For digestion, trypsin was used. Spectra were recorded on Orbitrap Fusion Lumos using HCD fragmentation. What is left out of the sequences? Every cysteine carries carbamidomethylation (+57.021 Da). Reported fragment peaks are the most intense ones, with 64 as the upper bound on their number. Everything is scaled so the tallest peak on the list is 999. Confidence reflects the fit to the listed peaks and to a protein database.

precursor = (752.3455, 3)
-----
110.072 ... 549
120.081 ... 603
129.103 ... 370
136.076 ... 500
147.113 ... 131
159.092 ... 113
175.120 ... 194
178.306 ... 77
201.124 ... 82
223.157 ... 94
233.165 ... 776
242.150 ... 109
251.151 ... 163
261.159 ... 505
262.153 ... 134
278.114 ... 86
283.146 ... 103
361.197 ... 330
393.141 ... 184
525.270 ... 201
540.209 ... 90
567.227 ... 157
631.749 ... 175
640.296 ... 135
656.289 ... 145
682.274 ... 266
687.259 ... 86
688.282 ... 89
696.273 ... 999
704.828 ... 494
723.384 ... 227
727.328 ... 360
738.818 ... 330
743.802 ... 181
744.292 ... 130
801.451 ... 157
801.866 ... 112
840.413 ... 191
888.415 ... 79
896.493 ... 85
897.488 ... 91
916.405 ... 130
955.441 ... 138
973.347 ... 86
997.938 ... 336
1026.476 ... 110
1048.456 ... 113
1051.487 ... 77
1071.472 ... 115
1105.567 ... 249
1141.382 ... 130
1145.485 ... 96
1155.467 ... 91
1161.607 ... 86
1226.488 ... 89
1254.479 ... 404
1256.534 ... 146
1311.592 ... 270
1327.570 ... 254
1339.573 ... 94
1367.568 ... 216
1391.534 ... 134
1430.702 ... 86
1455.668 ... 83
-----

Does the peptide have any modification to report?
No reportable modification.

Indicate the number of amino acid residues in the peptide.
Length: 19 residues.

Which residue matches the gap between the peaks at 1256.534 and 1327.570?
The separation is 71.036, consistent with alanine (A) at residue mass 71.037.

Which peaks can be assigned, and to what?
147.113  y(1) +K
525.270  y(4) +YTN
640.296  y(5) +D
727.328  y(6) +S
840.413  y(7) +L
955.441  y(8) +D
1026.476  y(9) +A
1256.534  y(11) +DD
1327.570  y(12) +A
1455.668  y(13) +K
801.866  y(14)++ +F
916.405  y(16)++ +ND
1071.472  y(18)++ +FY
261.159  b(2) +IF
997.938  b(17)++
129.103  y(1)-H2O
233.165  a(2)
393.141  YND internal
540.209  FYND internal
120.081  Imm-F
136.076  Imm-Y

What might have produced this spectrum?
#1 IFYNDFKADDADLSDYTNK, very high

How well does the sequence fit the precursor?
Referenced to the computed m/z of 752.3428, the error is +3.6 ppm.

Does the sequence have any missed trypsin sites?
Count: 1. Location: after K7.